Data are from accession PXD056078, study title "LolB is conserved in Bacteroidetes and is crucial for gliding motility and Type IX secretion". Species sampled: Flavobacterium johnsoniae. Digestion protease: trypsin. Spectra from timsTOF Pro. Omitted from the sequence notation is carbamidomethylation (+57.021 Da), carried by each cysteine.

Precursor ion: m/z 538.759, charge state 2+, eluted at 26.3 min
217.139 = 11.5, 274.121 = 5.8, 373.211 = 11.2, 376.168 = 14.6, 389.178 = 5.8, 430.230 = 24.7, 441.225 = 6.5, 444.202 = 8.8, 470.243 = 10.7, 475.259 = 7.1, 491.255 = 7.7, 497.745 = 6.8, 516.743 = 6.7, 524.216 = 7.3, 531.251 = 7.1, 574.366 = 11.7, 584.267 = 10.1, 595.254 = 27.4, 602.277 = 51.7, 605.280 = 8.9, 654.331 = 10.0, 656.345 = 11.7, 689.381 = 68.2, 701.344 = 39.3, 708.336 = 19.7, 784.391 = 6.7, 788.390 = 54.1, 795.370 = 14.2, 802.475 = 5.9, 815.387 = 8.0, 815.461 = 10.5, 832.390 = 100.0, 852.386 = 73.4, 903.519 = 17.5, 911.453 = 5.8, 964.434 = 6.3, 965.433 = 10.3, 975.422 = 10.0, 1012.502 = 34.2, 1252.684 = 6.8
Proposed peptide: LMMVGDGPEK, probability 99%
Calculated monoisotopic mass: 1075.5042 Da | Matched intensity: 34% | Bonds covered: 5 of 9 | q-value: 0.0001 | Precursor neutral mass: 1075.503 Da | Residues the ladder does not order: L1-M2, G5-D6, P8-K10
Identified fragments:
m/z 217.139: a2
m/z 373.211: y3
m/z 376.168: b3
m/z 430.230: y4
m/z 584.267: y6-H2O
m/z 602.277: y6
m/z 701.344: y7
m/z 832.390: y8